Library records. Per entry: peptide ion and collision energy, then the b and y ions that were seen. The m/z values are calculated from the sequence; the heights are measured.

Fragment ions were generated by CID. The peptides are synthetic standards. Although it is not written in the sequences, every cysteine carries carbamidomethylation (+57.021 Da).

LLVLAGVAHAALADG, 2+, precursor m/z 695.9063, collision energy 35
227.175|2 (b2)
262.103|8 (y3)
326.244|3 (b3)
363.182|1 (y8++)
375.187|10 (y4)
437.779|1 (b9++)
439.328|2 (b4)
441.227|1 (y10++)
446.225|1 (y5)
473.298|2 (b10++)
508.816|17 (b11++)
510.365|9 (b5)
517.262|2 (y6)
533.288|1 (y12++)
565.358|62 (b12++)
567.386|3 (b6)
600.877|100 (b13++)
639.364|2 (y14++)
654.321|5 (y7)
658.390|56 (b14++)
666.455|8 (b7)
725.358|7 (y8)
737.492|4 (b8)
824.426|2 (y9)
874.551|3 (b9)
881.448|14 (y10)
945.588|3 (b10)
952.485|5 (y11)
1016.625|46 (b11)
1065.569|3 (y12)
1129.709|38 (b12)
1164.637|1 (y13)
1200.746|8 (b13)
1277.721|1 (y14)

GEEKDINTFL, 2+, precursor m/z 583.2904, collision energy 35
187.071|7 (b2)
279.170|61 (y2)
280.122|7 (b5++)
316.114|6 (b3)
380.218|19 (y3)
425.737|2 (y7++)
444.209|30 (b4)
490.258|6 (y8++)
494.261|73 (y4)
517.743|87 (b9++)
554.780|8 (y9++)
559.236|10 (b5)
607.345|3 (y5)
672.320|72 (b6)
722.372|7 (y6)
786.363|36 (b7)
850.467|9 (y7)
887.411|100 (b8)
979.509|14 (y8)
1034.479|26 (b9)
1108.552|1 (y9)

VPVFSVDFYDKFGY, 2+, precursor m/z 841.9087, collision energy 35
239.103|2 (y2)
296.197|8 (b3)
386.171|10 (y3)
443.265|12 (b4)
470.216|1 (y7++)
514.266|21 (y4)
530.297|16 (b5)
577.264|1 (y9++)
620.780|2 (y10++)
629.293|39 (y5)
629.366|39 (b6)
649.327|4 (b11++)
694.314|8 (y11++)
722.861|34 (b12++)
743.848|5 (y12++)
744.393|38 (b7)
751.372|45 (b13++)
792.356|100 (y6)
792.374|100 (y13++)
891.461|16 (b8)
939.425|45 (y7)
1054.452|92 (y8)
1054.524|92 (b9)
1153.520|27 (y9)
1169.551|42 (b10)
1240.552|57 (y10)
1297.646|43 (b11)
1387.620|53 (y11)
1444.715|18 (b12)
1486.689|19 (y12)
1501.736|8 (b13)
1583.742|3 (y13)